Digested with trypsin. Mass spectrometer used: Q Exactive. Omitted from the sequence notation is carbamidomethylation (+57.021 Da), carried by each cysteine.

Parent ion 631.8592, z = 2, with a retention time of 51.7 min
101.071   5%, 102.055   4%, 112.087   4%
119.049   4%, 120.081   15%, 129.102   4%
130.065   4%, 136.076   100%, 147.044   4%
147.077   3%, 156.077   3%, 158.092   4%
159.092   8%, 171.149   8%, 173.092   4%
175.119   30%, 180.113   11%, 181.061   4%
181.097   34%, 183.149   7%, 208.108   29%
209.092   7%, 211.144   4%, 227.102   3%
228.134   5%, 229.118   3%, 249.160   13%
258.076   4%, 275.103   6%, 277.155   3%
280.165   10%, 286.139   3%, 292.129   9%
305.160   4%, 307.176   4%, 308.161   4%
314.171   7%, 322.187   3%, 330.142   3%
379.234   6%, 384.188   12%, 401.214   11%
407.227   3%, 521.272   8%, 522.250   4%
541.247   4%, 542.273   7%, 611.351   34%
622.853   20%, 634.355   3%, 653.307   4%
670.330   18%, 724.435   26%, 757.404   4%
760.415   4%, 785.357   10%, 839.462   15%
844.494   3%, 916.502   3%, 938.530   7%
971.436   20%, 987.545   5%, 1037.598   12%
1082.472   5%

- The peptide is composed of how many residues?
  The peptide is 11 residues long.

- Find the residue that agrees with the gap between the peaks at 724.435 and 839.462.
  The two peaks differ by 115.027; this matches aspartate (D), residue mass 115.027.

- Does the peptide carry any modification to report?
  None.

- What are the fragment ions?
  175.119 = y1 +R | 401.214 = y3 +PE | 611.351 = y5 +PL | 724.435 = y6 +L | 839.462 = y7 +D | 938.530 = y8 +V | 1037.598 = y9 +V | 158.092 = y1-17 | 384.188 = y3-17 | 208.108 = b2-18 | 209.092 = b2-17 | 307.176 = b3-18 | 308.161 = b3-17 | 407.227 = b4-17 | 521.272 = b5-18 | 522.250 = b5-17 | 634.355 = b6-18 | 844.494 = b8-18 | 101.071 = a1 | 622.853 = precursor-18^2 | 314.171 = internal VVD | 102.055 = imm E | 112.087 = imm R-17

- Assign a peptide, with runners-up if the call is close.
  QPVVDLPLPER
Certainty: very strong, 99%
Runners-up: none in contention
Probable co-eluting peptide: YQWDQGYFR/2 at m/z 631.78, with 292.129 = b2 | 322.187 = y2 | 542.273 = y4 | 670.330 = y5 | 785.357 = y6 | 971.436 = y7